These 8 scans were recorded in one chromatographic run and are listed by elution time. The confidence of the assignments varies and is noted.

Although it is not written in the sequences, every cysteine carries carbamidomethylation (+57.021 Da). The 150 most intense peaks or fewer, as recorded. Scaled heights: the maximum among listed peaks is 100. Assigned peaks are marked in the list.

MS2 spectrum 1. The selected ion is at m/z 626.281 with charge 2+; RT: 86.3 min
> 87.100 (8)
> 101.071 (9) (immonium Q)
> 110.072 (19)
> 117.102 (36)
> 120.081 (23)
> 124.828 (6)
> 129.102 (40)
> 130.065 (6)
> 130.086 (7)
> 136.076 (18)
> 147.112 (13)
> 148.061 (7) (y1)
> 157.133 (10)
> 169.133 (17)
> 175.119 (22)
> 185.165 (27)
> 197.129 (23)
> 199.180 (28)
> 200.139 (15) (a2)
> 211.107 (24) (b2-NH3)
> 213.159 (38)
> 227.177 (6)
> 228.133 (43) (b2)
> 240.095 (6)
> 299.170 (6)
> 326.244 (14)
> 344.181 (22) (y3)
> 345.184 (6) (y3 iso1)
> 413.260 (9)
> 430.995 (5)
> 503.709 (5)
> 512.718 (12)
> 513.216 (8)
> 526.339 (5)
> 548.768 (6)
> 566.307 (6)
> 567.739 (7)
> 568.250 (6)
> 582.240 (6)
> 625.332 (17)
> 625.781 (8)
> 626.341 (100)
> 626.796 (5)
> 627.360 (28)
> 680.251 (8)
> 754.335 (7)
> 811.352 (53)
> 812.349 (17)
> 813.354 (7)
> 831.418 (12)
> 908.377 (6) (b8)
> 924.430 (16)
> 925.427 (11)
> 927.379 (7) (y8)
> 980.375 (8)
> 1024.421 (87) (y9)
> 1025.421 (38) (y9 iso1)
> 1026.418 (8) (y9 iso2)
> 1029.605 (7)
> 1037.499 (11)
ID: VQPTDDMVPVE with a sodium ion in place of a proton (+21.982 Da) (unlocalised)
ID confidence: weak, 40%
Other contenders: something else [weak, 60%]
Precursor neutral mass: 1250.547 Da

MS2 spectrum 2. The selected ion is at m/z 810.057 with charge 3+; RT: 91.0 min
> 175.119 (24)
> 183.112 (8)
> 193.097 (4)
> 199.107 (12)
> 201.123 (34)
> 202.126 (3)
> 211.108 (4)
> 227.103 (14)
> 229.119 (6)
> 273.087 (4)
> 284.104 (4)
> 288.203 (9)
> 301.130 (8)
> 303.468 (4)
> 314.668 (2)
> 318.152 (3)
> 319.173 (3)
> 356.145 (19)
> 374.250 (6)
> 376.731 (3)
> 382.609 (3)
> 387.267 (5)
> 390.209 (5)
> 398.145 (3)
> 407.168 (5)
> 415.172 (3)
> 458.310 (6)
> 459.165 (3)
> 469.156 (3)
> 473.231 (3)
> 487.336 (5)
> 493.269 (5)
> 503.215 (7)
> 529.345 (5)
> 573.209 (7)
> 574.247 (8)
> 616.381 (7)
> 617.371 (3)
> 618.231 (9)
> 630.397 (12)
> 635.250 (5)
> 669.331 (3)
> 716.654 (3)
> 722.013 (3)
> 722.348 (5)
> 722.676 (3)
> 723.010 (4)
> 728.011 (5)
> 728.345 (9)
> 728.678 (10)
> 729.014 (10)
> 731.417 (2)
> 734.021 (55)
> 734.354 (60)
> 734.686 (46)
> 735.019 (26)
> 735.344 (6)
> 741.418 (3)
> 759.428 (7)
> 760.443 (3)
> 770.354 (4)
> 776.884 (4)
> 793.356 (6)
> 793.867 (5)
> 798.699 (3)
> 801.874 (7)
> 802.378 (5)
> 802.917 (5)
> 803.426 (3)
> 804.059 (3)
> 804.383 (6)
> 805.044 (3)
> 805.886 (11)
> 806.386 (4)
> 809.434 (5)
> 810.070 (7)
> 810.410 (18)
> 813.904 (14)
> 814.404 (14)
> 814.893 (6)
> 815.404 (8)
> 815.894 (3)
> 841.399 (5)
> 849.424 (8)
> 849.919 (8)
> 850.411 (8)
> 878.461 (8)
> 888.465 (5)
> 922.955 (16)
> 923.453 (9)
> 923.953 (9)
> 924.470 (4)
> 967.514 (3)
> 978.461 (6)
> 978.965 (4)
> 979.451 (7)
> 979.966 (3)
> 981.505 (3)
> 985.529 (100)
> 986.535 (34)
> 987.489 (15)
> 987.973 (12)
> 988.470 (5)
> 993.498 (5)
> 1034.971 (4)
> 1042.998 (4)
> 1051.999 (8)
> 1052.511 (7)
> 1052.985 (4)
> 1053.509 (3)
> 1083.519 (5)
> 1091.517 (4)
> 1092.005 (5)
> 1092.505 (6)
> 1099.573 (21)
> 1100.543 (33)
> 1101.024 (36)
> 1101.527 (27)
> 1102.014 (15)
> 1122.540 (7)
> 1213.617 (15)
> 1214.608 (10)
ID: none found
Precursor neutral mass: 2427.149 Da

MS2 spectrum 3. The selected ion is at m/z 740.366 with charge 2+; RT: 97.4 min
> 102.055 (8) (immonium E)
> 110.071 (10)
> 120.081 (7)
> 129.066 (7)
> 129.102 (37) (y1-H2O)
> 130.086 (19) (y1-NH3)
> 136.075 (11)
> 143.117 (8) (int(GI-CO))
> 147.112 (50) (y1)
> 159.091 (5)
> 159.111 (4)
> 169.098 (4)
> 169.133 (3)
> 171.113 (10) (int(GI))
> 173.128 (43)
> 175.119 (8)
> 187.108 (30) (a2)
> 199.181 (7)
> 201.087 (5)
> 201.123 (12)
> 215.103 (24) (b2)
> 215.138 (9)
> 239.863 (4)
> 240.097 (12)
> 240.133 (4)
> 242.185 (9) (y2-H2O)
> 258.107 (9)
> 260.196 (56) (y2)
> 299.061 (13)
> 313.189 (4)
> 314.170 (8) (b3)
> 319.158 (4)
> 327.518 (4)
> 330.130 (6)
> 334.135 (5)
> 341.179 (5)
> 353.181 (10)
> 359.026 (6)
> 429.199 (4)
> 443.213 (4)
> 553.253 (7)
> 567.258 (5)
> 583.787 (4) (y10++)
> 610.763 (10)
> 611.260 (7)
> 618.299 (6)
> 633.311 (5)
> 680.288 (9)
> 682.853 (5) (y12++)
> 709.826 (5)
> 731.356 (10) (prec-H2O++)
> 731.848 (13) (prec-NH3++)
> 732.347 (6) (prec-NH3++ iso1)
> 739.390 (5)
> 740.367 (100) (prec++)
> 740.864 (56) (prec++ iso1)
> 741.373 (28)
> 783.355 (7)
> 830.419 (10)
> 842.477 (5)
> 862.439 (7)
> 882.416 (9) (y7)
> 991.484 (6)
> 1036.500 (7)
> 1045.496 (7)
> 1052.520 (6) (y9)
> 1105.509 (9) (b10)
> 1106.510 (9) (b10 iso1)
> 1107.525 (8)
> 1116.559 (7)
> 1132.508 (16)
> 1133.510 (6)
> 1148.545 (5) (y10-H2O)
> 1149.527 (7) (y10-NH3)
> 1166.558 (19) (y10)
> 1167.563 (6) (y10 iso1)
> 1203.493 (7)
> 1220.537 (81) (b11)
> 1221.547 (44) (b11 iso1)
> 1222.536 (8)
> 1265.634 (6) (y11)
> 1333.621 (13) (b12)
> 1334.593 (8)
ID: DVVNGILENEDIK with a sodium ion in place of a proton (+21.982 Da); the site is not settled
ID confidence: strong, 90%
Precursor neutral mass: 1478.717 Da

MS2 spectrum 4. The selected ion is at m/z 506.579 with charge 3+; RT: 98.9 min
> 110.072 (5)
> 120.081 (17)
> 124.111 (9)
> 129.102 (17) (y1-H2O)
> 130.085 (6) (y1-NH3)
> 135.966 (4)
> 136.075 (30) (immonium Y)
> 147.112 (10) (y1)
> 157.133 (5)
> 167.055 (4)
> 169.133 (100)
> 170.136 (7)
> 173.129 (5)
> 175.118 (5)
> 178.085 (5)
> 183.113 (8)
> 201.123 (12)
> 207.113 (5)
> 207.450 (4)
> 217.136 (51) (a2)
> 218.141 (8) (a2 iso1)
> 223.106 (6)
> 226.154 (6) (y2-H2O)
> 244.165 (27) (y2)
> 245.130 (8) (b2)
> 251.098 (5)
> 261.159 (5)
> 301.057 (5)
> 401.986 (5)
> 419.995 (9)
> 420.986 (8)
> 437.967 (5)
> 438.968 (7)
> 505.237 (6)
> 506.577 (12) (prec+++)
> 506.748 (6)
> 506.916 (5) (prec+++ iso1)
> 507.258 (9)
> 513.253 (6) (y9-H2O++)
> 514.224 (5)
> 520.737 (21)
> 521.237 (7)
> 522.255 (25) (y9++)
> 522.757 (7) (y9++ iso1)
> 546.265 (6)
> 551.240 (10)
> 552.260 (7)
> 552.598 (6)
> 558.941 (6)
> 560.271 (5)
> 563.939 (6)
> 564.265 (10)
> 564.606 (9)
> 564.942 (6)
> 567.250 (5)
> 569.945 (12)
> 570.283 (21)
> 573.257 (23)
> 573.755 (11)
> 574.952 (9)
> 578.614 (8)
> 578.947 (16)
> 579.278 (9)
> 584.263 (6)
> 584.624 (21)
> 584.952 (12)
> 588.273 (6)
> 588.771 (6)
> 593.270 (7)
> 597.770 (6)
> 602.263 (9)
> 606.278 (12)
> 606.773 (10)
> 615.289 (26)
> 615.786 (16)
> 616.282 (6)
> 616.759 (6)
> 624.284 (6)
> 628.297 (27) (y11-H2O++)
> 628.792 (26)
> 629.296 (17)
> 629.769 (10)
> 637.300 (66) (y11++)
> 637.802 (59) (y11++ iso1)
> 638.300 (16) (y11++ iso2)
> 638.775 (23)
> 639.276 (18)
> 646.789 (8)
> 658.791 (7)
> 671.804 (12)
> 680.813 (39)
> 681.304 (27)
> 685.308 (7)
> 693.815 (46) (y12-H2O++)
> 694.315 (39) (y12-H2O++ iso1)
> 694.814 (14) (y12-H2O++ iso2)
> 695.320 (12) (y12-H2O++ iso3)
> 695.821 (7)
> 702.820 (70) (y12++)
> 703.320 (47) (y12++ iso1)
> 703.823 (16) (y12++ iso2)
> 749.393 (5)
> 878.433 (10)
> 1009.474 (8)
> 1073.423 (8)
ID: LMTETLALEYAPK and a calcium ion in place of two protons (+37.947 Da), position not fixed by the fragments
ID confidence: very weak, 35%
Other contenders: something else [moderate, 65%]
Precursor neutral mass: 1516.715 Da

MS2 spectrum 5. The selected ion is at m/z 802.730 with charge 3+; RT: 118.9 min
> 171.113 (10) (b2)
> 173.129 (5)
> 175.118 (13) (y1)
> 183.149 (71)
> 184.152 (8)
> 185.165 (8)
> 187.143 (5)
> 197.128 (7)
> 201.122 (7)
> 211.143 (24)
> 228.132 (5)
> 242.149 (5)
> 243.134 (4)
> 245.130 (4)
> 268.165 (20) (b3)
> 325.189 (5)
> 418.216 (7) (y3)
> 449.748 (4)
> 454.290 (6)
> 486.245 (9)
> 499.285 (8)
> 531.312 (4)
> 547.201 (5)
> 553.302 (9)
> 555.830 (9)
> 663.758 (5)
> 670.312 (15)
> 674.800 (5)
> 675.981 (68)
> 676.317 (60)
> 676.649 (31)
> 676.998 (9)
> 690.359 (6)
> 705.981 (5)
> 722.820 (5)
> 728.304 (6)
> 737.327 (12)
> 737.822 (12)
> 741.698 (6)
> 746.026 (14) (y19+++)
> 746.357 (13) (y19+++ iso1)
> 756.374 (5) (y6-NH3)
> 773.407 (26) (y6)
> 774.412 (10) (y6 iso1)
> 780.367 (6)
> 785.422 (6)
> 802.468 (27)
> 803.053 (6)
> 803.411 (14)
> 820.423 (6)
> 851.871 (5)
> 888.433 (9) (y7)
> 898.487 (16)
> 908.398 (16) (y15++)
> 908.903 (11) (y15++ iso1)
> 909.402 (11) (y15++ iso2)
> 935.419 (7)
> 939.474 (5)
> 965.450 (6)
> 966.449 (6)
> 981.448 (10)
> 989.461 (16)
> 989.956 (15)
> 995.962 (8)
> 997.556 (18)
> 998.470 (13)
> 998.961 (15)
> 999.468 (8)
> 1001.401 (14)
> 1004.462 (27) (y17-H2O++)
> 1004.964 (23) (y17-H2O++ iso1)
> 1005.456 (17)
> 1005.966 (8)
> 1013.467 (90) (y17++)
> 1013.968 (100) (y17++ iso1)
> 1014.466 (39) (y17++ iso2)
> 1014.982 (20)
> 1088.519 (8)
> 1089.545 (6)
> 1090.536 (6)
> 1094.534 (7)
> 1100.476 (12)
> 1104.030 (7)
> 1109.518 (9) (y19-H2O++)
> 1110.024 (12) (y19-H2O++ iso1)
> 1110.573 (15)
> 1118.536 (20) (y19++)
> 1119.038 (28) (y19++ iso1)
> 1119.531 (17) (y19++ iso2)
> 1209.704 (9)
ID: GIPIPINLDSPYSIDQNLWGR with a calcium ion in place of two protons (+37.947 Da) (unlocalised)
ID confidence: weak, 40%
Other contenders: something else [weak, 60%]
Precursor neutral mass: 2405.168 Da

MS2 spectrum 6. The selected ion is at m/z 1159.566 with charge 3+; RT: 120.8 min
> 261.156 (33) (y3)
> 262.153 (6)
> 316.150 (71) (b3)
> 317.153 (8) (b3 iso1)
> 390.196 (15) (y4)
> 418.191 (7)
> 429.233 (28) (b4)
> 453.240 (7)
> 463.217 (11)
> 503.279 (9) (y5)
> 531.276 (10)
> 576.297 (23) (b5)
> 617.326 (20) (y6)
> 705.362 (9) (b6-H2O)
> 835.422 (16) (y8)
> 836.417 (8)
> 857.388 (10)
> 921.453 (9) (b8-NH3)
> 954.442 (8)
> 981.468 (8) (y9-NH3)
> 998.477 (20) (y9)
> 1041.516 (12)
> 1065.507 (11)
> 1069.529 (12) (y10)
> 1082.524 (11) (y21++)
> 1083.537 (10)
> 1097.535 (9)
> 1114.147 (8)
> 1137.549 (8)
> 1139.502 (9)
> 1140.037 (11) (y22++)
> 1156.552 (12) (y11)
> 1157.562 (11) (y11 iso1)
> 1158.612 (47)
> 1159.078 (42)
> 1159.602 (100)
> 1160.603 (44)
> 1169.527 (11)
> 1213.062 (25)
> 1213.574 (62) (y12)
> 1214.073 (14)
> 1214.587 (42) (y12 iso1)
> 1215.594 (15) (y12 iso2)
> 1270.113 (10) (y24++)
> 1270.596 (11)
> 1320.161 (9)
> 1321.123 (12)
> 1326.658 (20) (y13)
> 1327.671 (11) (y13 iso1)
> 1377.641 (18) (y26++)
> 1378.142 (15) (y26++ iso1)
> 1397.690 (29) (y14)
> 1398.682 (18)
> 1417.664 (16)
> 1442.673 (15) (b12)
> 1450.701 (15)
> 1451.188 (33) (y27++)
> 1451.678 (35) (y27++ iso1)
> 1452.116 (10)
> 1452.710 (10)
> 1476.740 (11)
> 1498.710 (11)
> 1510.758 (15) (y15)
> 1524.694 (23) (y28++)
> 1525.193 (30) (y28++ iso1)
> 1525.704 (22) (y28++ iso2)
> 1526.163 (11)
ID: SDILFFNTLFDEN[Deamidated]ASNHLAIGSAYAFNIEGGK
ID confidence: very weak, 25%
Other contenders: SDILFFNTLFDENASNHLAIGSAYAFNIEGGK picked at isotope +1 [very weak, 25%]; SDILFFNTLFDENASN[Deamidated]HLAIGSAYAFNIEGGK [very weak, 25%]; SDILFFN[Deamidated]TLFDENASNHLAIGSAYAFNIEGGK [very weak, 15%]
Precursor neutral mass: 3475.676 Da

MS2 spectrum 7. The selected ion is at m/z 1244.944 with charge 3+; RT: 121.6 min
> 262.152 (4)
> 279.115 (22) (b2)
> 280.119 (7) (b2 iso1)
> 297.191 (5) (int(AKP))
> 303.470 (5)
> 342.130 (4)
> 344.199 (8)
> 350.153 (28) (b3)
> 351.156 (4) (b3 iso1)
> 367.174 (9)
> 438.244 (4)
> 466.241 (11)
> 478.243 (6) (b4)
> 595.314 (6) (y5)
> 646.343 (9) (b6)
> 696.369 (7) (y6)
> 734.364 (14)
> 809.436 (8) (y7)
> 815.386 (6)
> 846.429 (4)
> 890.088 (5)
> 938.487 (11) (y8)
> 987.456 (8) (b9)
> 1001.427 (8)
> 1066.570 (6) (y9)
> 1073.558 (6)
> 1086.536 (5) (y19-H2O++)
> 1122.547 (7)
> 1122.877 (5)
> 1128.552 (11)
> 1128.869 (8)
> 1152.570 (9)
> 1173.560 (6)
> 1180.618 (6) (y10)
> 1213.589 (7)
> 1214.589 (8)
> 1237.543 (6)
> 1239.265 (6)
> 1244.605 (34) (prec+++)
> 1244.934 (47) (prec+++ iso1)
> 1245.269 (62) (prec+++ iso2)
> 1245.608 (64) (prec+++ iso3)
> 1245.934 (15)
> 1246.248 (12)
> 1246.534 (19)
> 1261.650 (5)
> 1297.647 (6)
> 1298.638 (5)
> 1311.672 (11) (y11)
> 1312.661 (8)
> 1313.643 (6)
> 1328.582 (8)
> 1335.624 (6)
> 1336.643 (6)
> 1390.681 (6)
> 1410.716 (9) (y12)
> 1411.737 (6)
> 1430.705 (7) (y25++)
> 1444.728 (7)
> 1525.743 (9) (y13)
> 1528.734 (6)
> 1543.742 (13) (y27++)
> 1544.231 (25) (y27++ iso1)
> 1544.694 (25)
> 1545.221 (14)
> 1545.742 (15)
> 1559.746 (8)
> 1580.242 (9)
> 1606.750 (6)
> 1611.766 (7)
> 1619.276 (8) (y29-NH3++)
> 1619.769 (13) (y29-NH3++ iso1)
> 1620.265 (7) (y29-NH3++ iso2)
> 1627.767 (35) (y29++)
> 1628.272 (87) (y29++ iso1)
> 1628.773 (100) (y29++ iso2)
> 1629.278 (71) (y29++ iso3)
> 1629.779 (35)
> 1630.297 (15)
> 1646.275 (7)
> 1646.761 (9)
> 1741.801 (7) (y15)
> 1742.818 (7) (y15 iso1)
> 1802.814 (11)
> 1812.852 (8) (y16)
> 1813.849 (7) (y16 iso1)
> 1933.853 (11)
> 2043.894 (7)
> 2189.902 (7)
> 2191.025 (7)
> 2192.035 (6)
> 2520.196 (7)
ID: MFAKPAPEDIISELFTEASEDVMNKELTGTVYR picked at isotope +1
ID confidence: very strong, 99%
Elemental formula: C165H259N39O55S2 | Precursor neutral mass: 3731.810 Da (M+1 peak)

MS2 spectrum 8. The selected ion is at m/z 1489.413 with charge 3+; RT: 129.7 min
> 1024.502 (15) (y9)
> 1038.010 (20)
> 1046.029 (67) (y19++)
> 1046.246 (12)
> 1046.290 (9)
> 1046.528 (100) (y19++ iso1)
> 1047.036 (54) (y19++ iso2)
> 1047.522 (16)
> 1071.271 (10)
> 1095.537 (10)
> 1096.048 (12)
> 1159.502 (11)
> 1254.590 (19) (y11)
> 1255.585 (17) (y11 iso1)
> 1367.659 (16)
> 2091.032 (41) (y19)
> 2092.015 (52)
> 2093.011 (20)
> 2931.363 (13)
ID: LFNDTITNQELLELECDILVPAAIENQITEENAHNIQAK picked at isotope +2
ID confidence: very weak, 35%
Other contenders: LFN[Deamidated]DTITNQELLELECDILVPAAIENQITEENAHNIQAK picked at isotope +1 [very weak, 10%]; LFNDTITN[Deamidated]QELLELECDILVPAAIENQITEENAHNIQAK picked at isotope +1 [very weak, 10%]; something else [weak, 45%]
A deamidated peptide is hard to tell from a heavier isotope of the unmodified one.
Precursor neutral mass: 4465.217 Da (M+2 peak)

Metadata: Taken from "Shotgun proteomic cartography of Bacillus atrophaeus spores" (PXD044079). The sample was obtained from Bacillus atrophaeus ATCC 9372. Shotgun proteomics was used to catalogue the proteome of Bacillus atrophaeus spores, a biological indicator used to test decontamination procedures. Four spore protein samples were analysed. Spore proteins briefly migrated on SDS-PAGE, excised as a single band, trypsin digested, and analysed by LC-MS/MS on a Q Exactive HF. Experimental condition: strain: ATCC 9372; material: spores; extract: SDS-PAGE single band, trypsin digest. The digestion used trypsin. Instrument of acquisition: Q Exactive HF.